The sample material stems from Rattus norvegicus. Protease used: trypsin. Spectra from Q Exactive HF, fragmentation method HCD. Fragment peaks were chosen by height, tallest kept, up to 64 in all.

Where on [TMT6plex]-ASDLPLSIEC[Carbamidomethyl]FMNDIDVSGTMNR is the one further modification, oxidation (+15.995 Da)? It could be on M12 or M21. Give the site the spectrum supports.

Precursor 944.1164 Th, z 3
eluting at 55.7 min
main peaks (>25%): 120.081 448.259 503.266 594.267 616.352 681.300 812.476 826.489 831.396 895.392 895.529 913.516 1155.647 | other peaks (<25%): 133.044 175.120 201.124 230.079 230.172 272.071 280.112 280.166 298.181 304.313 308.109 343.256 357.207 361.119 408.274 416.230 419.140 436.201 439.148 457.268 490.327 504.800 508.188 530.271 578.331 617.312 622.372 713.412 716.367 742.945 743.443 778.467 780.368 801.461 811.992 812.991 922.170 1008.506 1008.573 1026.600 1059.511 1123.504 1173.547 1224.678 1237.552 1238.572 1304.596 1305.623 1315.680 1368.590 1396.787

The ions y_5 at 594.267, y_6 at 681.300 and y_8 at 895.392 fit M21 and not M12. The site is M21, that is, [TMT6plex]-ASDLPLSIEC[Carbamidomethyl]FMNDIDVSGTM[Oxidation]NR.

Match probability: 0.99
Fragment annotation:
175.120,y_1
436.201,y_3
594.267,y_5
681.300,y_6
780.368,y_7
895.392,y_8
1123.504,y_10
1237.552,y_11
1368.590,y_12
503.266,b_3
616.352,b_4
713.412,b_5
826.489,b_6
913.516,b_7
1026.600,b_8
1155.647,b_9
1315.680,b_10
530.271,y_5-64
716.367,y_7-64
831.396,y_8-64
1059.511,y_10-64
1173.547,y_11-64
1304.596,y_12-64
201.124,internal LS
230.079,internal ND
280.112,internal C[Carbamidomethyl]F-28
308.109,internal C[Carbamidomethyl]F
361.119,internal MND
439.148,internal C[Carbamidomethyl]FM
508.188,internal FMND
120.081,Imm-F
133.044,Imm-C(cam)
230.172,whole tag